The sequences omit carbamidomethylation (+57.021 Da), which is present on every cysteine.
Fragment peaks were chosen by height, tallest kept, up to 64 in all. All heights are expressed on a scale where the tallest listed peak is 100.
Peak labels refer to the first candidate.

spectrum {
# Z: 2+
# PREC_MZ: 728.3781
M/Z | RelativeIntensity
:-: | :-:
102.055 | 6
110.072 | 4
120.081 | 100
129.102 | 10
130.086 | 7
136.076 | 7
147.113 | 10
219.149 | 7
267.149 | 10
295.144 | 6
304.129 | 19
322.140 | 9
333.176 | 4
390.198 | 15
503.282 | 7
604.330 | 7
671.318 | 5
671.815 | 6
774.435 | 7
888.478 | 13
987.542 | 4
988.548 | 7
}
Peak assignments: 147.113 is y1 +K, 333.176 is y3 +GQ(deam), 390.198 is y4 +G, 503.282 is y5 +L, 604.330 is y6 +T, 774.435 is y8 +GL, 888.478 is y9 +N, 987.542 is y10 +V, 322.140 is b3 +SSF, 129.102 is y1-H2O, 130.086 is y1-NH3, 304.129 is b3-H2O, 267.149 is internal FF-CO, 295.144 is internal FF, 120.081 is immonium F
Best hit: SSFFVNGLTLGGQ(deam)K (prob. 0.98)
PTMs: deamidation on Q13
Molecular formula: C66H102N16O21
Calculated mass: 1454.7405 Da
Mass error: +0.8 ppm
Matched intensity: 84%
Bond coverage: 9 of 13
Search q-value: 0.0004
Protein: Profilin-1 (Pfn1, P62963)

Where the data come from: Origin (species): Rattus norvegicus. The sample: method: nanoLC-MS/MS, data-dependent acquisition, label-free. Enzyme: trypsin.